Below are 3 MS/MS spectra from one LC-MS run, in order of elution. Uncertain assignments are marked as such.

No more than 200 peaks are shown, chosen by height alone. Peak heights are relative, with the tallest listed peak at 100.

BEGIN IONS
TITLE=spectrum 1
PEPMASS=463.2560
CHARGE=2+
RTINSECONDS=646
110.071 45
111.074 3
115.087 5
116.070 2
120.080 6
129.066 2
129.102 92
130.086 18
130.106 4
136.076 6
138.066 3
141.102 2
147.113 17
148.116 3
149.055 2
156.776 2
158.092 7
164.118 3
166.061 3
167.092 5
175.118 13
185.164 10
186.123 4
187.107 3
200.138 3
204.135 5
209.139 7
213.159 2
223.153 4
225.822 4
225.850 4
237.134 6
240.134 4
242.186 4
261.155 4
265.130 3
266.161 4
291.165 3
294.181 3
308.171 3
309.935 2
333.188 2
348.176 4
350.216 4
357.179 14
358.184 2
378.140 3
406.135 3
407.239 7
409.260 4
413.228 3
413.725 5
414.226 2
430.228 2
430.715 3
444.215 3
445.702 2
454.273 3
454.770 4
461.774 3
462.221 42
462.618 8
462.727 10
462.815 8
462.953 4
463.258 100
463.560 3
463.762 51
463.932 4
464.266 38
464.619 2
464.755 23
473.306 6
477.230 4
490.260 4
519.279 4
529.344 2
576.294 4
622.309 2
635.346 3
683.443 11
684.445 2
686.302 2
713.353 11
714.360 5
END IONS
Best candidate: VIHVE(+57.02)SGK
Match probability: 70%
Runners-up: none
Measured neutral mass: 924.497 Da
Peak labels: imm H (110.071), imm H 13C (111.074), y1-H2O+ (129.102), y1-NH3+ (130.086), y1-H2O+ 13C (130.106), y1+ (147.113), y1+ 13C (148.116), a2+ (185.164), y2-H2O+ (186.123), y2-NH3+ (187.107), y2+ (204.135), b2+ (213.159), y3+ (291.165), y6-H2O++ (348.176), b3+ (350.216), y6++ (357.179), y7++ (413.725), y7++ 13C (414.226), p++ (463.258), p++ 13C (463.762), p++ 13C2 (464.266), y4+ (477.230), y5+ (576.294), b5+ (635.346), y6+ (713.353), y6+ 13C (714.360)

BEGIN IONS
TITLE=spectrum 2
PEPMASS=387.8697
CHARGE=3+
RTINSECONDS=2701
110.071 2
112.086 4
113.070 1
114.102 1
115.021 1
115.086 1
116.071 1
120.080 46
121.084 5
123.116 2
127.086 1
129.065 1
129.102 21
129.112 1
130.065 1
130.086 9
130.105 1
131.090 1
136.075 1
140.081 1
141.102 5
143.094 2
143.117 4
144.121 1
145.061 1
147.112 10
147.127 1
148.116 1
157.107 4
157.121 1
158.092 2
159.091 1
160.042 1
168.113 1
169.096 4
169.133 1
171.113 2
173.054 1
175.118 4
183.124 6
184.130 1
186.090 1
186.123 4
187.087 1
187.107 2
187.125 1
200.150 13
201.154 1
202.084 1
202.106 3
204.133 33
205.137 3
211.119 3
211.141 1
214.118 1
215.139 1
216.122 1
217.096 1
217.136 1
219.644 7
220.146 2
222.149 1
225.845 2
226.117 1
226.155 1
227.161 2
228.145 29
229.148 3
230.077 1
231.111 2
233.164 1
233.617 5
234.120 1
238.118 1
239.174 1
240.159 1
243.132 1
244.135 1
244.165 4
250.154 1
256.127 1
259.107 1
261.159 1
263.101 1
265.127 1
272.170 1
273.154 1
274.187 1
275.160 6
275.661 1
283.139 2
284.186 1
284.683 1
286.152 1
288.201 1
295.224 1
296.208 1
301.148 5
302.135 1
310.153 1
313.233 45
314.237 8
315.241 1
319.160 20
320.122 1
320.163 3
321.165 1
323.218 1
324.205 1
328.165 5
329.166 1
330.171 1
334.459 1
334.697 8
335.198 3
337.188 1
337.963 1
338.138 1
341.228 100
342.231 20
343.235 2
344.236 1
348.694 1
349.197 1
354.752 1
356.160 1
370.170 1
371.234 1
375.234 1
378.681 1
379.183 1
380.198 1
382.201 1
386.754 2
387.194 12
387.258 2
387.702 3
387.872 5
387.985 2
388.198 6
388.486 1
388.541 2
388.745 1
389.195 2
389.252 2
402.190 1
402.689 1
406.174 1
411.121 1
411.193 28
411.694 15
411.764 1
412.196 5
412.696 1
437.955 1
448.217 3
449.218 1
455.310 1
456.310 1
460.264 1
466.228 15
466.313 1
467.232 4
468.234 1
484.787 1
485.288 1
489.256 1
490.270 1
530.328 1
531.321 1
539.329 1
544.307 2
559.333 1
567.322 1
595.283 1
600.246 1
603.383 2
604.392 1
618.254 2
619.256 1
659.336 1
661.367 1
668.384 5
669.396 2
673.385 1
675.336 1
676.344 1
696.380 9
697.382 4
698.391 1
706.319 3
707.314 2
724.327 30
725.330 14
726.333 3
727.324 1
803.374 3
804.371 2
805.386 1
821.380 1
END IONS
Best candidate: RALPEFFN(-17.03)GK
Match probability: 75%
Runners-up: none
Measured neutral mass: 1160.587 Da
Peak labels: imm R-NH3 (112.086), imm F (120.080), imm F 13C (121.084), y1-H2O+ (129.102), a1+ (129.112), y1-NH3+ (130.086), y1-NH3+ 13C (131.090), y1+ (147.112), y1+ 13C (148.116), y2-H2O+ (186.123), y2-NH3+ (187.107), y2-H2O+ 13C (187.125), a2+ (200.150), a2+ 13C (201.154), y2+ (204.133), y2+ 13C (205.137), b2-NH3+ (211.119), LP internal (211.141), b4++ (219.644), b4++ 13C (220.146), b2+ (228.145), b2+ 13C (229.148), b5-H2O++ (275.160), b5-H2O++ 13C (275.661), y3-H2O+ (283.139), y3+ (301.148), a3+ (313.233), a3+ 13C (314.237), a3+ 13C2 (315.241), b3-H2O+ (323.218), b3-NH3+ (324.205), b3+ (341.228), b3+ 13C (342.231), b3+ 13C2 (343.235), b3+ 13C3 (344.236), b6-H2O++ (348.694), b6-H2O++ 13C (349.197), p+++ (387.872), y7-H2O++ (402.190), y7-H2O++ 13C (402.689), y7++ (411.193), y7++ 13C (411.694), y7++ 13C2 (412.196), y7++ 13C3 (412.696), y4+ (448.217), y4+ 13C (449.218), a5+ (539.329), b5+ (567.322), y5+ (595.283), PEFFN(-17.03) internal (618.254), PEFFN(-17.03) internal 13C (619.256), b6-H2O+ (696.380), b6-H2O+ 13C (697.382), b6-H2O+ 13C2 (698.391), y6-H2O+ (706.319), y6+ (724.327), y6+ 13C (725.330), y6+ 13C2 (726.333), y7-H2O+ (803.374), y7-H2O+ 13C (804.371), y7+ (821.380)

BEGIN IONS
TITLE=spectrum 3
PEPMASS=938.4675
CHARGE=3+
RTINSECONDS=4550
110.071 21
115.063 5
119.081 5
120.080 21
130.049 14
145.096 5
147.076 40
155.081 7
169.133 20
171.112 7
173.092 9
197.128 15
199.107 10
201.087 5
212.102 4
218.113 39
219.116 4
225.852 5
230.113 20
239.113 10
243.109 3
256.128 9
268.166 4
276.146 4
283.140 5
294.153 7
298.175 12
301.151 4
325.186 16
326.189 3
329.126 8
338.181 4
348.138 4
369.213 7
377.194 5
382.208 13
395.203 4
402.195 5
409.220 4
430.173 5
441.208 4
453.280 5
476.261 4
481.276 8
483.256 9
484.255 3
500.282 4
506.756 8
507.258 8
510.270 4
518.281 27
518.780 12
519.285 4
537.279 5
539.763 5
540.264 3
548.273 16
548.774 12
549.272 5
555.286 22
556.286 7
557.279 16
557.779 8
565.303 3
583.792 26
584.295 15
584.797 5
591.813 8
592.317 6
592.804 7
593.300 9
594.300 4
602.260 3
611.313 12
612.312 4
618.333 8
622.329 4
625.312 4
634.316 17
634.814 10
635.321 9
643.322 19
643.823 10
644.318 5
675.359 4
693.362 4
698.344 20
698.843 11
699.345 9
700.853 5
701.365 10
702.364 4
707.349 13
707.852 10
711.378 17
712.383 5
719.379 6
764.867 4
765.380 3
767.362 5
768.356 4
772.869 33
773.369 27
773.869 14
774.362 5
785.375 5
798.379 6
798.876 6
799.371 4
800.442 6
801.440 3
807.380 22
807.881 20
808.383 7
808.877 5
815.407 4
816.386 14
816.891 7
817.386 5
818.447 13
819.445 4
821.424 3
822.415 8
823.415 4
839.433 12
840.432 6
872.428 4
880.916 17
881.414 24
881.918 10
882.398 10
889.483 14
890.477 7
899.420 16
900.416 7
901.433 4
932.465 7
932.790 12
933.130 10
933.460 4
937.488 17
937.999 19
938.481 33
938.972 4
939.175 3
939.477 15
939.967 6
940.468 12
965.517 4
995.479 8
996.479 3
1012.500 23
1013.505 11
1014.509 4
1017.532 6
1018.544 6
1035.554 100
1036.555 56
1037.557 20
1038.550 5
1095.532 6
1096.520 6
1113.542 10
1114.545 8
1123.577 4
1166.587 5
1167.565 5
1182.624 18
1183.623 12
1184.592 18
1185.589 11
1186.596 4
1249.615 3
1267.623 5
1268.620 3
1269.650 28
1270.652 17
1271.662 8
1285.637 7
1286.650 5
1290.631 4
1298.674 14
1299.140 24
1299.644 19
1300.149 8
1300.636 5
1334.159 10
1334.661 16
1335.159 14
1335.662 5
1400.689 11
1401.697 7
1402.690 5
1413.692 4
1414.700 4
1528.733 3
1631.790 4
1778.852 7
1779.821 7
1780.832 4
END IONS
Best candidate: TPVANQSSNLTATQMSFPVQGVHTVAQ
Match probability: 95%
Runners-up: none
Backbone bonds with an ion: 21 of 26 | Organism: Homo sapiens | Measured neutral mass: 2812.381 Da | Peptide ends: one end was not made by the enzyme | Order not shown by the fragments: T1-P2, P18-V19, G21-V22, H23-V25
Peak labels: imm H (110.071), imm F (120.080), y1-NH3+ (130.049), TA-CO internal (145.096), y1+ (147.076), TA-H2O internal (155.081), PV-CO internal (169.133), a2+ (171.112), TA internal (173.092), PV internal (197.128), b2+ (199.107), y2-NH3+ (201.087), TQ-H2O internal (212.102), y2+ (218.113), y2+ 13C (219.116), TQ internal (230.113), HT internal (239.113), NQ internal (243.109), PVA internal (268.166), ATQ-H2O internal (283.140), GVH internal (294.153), b3+ (298.175), ATQ internal (301.151), PVQ internal (325.186), PVQ internal 13C (326.189), VHT internal (338.181), b4+ (369.213), PVAN internal (382.208), GVHT internal (395.203), SSNL internal (402.195), HTVA internal (409.220), PVQGV internal (481.276), b5+ (483.256), b5+ 13C (484.255), y10++ (518.281), y10++ 13C (518.780), y10++ 13C2 (519.285), y5-H2O+ (537.279), y5+ (555.286), y5+ 13C (556.286), y11++ (591.813), y11++ 13C (592.317), b6-H2O+ (593.300), b6-H2O+ 13C (594.300), b6+ (611.313), b6+ 13C (612.312), PVQGVH internal (618.333), y7-H2O+ (693.362), b7+ (698.344), b7+ 13C (699.345), y13++ (700.853), y7+ (711.378), y7+ 13C (712.383), b8-H2O+ (767.362), b8+ (785.375), y15++ (815.407), y8-H2O+ (821.424), y8-NH3+ (822.415), y8-NH3+ 13C (823.415), y8+ (839.433), y8+ 13C (840.432), y25+++ (872.428), b9-H2O+ (881.414), b9-NH3+ (882.398), b9+ (899.420), b9+ 13C (900.416), p-H2O+++ (932.465), b10-NH3+ (995.479), b10-NH3+ 13C (996.479), b10+ (1012.500), b10+ 13C (1013.505), b10+ 13C2 (1014.509), y10+ (1035.554), y10+ 13C (1036.555), y10+ 13C2 (1037.557), b11-H2O+ (1095.532), b11-NH3+ (1096.520), b11+ (1113.542), b11+ 13C (1114.545), b12-H2O+ (1166.587), b12-NH3+ (1167.565), y11+ (1182.624), y11+ 13C (1183.623), b12+ (1184.592), b12+ 13C (1185.589), b12+ 13C2 (1186.596), y24-H2O++ (1249.615), b13-H2O+ (1267.623), b13-H2O+ 13C (1268.620), y12+ (1269.650), y12+ 13C (1270.652), y12+ 13C2 (1271.662), b13+ (1285.637), b13+ 13C (1286.650), y25-H2O++ (1299.140), y25-H2O++ 13C (1299.644), y25-H2O++ 13C2 (1300.149), b26++ (1334.159), b26++ 13C (1334.661), b26++ 13C2 (1335.159), b26++ 13C3 (1335.662), y13+ (1400.689), y13+ 13C (1401.697), y13+ 13C2 (1402.690), b14+ (1413.692), b14+ 13C (1414.700)

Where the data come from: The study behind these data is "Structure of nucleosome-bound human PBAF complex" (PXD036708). The sample was obtained from Homo sapiens. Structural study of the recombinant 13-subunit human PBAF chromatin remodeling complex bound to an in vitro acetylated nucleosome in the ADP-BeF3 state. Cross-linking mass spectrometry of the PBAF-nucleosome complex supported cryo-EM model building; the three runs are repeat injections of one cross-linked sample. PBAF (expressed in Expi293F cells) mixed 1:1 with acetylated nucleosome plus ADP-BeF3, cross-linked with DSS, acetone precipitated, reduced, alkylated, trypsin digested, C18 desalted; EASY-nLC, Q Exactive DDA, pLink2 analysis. The peptides come from proteins digested with trypsin. Instrument = Q Exactive; fragmentation = HCD.